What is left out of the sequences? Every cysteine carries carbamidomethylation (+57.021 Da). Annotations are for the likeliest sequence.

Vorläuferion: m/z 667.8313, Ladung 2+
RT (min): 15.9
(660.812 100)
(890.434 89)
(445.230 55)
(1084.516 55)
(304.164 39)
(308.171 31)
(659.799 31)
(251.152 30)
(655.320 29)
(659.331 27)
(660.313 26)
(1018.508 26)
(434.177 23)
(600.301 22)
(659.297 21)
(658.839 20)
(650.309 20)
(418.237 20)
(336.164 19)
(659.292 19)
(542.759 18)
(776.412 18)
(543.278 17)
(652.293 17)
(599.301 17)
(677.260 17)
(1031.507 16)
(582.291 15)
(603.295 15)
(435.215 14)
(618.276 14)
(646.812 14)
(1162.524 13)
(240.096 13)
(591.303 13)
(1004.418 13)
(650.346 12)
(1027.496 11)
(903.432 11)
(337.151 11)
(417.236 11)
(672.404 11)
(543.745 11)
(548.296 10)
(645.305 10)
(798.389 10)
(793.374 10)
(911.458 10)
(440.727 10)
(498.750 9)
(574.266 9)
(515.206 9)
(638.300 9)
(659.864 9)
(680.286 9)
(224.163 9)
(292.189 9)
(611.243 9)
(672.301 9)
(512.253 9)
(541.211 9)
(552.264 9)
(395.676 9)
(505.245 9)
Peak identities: 304.164 (y2), 680.286 (y5), 793.374 (y6), 890.434 (y7), 1027.496 (y8), 1084.516 (y9), 542.759 (y9(2+)), 599.301 (y10(2+)), 251.152 (b2), 308.171 (b3), 445.230 (b4), 1031.507 (b9), 505.245 (y8-18(2+)), 417.236 (a4), 658.839 (p-18(2+)), 659.331 (p-17(2+))
Proposed peptide: HIGHPLFNDER
Reliability: 0.99
Also possible: n/a
Calculated mass: 1333.6527 Da
Error: -3.5 ppm
Share of listed intensity explained: 37%
Residues the ladder does not order: F7-D9, E10-R11

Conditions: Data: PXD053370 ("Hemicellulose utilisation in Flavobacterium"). Source organism: Flavobacterium sp. F52. Sample conditions: strain: DSM2064 (UW101); material: whole cells; medium: minimal A medium with glucose. The peptides result from digestion with trypsin. Instrument = Orbitrap Fusion.